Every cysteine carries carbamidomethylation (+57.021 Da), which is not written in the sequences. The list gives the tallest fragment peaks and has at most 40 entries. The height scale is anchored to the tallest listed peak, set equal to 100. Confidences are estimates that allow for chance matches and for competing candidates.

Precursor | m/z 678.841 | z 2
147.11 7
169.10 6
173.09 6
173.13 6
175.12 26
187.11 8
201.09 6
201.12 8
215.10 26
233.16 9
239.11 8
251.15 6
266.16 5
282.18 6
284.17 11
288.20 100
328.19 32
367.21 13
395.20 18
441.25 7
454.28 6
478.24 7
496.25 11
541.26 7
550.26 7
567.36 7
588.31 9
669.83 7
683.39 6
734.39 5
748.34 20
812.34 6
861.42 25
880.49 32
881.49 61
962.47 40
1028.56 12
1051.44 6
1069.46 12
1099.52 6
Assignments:
| m/z | ion |
|---|---|
| 175.12 | y1 |
| 288.20 | y2 |
| 588.31 | y6 |
| 748.34 | y7 |
| 861.42 | y8 |
| 962.47 | y9 |
| 1099.52 | y10 |
| 550.26 | y10++ |
| 395.20 | b4 |
| 496.25 | b5 |
| 1069.46 | b11 |
| 541.26 | y10-H2O++ |
| 478.24 | b5-H2O |
| 367.21 | a4 |
| 669.83 | parent-H2O++ |
| 239.11 | internal HT |
| 251.15 | internal LH |
Peptide: SGLHTLCGAGDIR (almost certain)
PTMs: only the fixed ones
Formula: C55H93N19O19S
Monoisotopic mass: 1355.6616 Da
Share of listed intensity explained: 53%
Backbone bonds with an ion: 7 of 12
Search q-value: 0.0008
Termini: one end was not made by the enzyme

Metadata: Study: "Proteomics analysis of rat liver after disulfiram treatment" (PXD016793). Sampled organism(s): Rattus norvegicus. Conditions of this sample: strain: Sprague-Dawley; material: liver; treatment: disulfiram; dose: 100 mg/kg body weight; medium: standard diet; time: 12 weeks. The digesting enzyme was trypsin. Fragmentation: HCD; instrument: Q Exactive.